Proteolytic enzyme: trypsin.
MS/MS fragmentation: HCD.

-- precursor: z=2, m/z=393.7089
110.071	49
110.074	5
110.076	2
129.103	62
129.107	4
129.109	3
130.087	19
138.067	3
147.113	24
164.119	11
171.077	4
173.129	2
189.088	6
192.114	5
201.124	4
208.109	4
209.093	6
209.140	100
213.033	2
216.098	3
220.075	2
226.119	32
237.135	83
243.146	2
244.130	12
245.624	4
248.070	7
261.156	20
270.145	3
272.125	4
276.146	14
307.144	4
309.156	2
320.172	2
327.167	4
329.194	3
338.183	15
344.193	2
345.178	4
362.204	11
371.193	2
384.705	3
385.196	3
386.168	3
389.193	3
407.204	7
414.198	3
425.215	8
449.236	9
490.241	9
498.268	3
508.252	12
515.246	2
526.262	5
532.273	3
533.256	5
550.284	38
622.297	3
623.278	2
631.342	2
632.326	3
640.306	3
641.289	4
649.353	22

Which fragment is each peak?
y1 +K	147.113
y2 +N	261.156
y3 +T	362.204
y4 +S	449.236
y5 +T	550.284
y6 +V	649.353
b2 +HV	237.135
b3 +T	338.183
b4 +S	425.215
b5 +T	526.262
b6 +N	640.306
y1-H2O	129.103
y1-NH3	130.087
y2-H2O	243.146
y2-NH3	244.130
y3-H2O	344.193
y3-NH3	345.178
y5-H2O	532.273
y5-NH3	533.256
y6-H2O	631.342
y6-NH3	632.326
b3-H2O	320.172
b4-H2O	407.204
b5-H2O	508.252
b6-H2O	622.297
b6-NH3	623.278
a2	209.140
a5	498.268
precursor-H2O²⁺	384.705
precursor-NH3²⁺	385.196
internal-TS-H2O	171.077
internal-VT-CO	173.129
internal-TS	189.088
internal-VT	201.124
internal-TN	216.098
imm(H)	110.071

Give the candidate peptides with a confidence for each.
HVTSTNK
ID confidence: 0.99
Close rivals: -